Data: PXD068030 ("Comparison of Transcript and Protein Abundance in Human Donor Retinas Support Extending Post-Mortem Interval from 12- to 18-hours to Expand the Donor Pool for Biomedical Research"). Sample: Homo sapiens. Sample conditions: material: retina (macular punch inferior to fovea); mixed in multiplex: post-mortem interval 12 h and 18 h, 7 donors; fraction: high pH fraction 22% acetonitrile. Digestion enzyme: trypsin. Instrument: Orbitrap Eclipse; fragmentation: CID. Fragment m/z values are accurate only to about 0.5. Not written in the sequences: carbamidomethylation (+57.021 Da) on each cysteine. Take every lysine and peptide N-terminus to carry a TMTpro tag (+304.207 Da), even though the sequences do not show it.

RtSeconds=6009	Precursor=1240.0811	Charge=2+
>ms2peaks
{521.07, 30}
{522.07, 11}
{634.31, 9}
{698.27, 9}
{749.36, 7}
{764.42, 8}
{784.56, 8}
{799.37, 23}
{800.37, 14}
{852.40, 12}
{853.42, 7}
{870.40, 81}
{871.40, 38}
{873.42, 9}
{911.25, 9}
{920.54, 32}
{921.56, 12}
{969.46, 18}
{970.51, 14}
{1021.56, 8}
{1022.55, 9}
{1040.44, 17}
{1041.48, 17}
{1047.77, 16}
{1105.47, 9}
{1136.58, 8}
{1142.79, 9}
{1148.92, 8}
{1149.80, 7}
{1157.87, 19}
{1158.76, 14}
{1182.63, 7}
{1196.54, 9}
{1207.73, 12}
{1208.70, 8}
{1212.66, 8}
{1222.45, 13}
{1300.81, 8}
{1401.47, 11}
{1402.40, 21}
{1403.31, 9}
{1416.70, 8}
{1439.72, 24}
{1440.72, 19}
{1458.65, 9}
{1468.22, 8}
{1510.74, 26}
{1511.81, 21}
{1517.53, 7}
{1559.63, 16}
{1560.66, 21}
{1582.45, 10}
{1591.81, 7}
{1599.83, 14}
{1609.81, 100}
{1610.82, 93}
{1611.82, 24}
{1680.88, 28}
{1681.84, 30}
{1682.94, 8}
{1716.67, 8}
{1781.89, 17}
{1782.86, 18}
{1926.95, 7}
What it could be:
* VSCLGVTDDGMAVATGSWDSF (confidence 0.90)
PTMs: only the fixed ones
Chemical formula: C100[13C]7H164N24[15N]2O37S2
Theoretical neutral mass: 2478.1368 Da
Error: +4.4 ppm
Bonds covered: 9 of 20
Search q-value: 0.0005
Measured neutral mass: 2478.148 Da
What each peak is: 634.31 [b3-17], 698.27 [y6], 764.42 [b4], 799.37 [y7], 800.37 [y7 iso1], 852.40 [y8-18], 853.42 [y8-18 iso1], 870.40 [y8], 871.40 [y8 iso1], 920.54 [b6], 921.56 [b6 iso1], 969.46 [y9], 970.51 [y9 iso1], 1021.56 [b7], 1022.55 [y10-18], 1040.44 [y10], 1136.58 [b8], 1439.72 [b11], 1440.72 [b11 iso1], 1458.65 [y14], 1510.74 [b12], 1511.81 [b12 iso1], 1559.63 [y15], 1591.81 [b13-18], 1609.81 [b13], 1610.82 [b13 iso1], 1680.88 [b14], 1681.84 [b14 iso1], 1781.89 [b15], 1782.86 [b15 iso1]